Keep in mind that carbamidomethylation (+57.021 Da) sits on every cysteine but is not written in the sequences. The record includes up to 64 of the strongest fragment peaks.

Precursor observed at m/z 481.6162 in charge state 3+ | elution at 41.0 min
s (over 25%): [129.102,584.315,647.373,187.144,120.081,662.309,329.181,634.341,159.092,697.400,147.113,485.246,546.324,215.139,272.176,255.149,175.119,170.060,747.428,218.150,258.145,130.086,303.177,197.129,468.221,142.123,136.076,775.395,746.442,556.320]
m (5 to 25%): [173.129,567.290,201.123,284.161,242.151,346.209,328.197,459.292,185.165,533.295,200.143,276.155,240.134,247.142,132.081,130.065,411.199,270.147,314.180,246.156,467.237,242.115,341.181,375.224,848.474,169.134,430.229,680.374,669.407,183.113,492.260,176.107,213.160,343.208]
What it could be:
1. KGQNGVLVTSLQAK (prob. 0.99)
Calculated monoisotopic mass: 1441.8253 Da; Precursor error: +1.0 ppm; Bond coverage: 10 of 13; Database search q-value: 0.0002; Observed mass: 1441.827 Da; Order not fixed by the main ion series: K1-Q3, N4-G5
Annotation: {"y1-H2O": 129.102, "b6": 584.315, "y6": 647.373, "y3-NH3": 329.181, "b7": 697.400, "y1": 147.113, "b5": 485.246, "y5": 546.324, "y2": 218.150, "y1-NH3": 130.086, "b5-NH3": 468.221, "y7": 746.442, "a6": 556.320, "b6-NH3": 567.290, "y2-NH3": 201.123, "y3": 346.209, "y3-H2O": 328.197, "y4": 459.292, "b4-NH3": 411.199, "b3": 314.180, "b5-H2O": 467.237, "int. TSLQ": 430.229, "b7-NH3": 680.374, "a7": 669.407}

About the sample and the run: Sample from Treponema denticola ATCC 35405. Recorded for this sample: strain: ATCC 35405. Proteins were digested with trypsin. The instrument in this experiment was Q Exactive.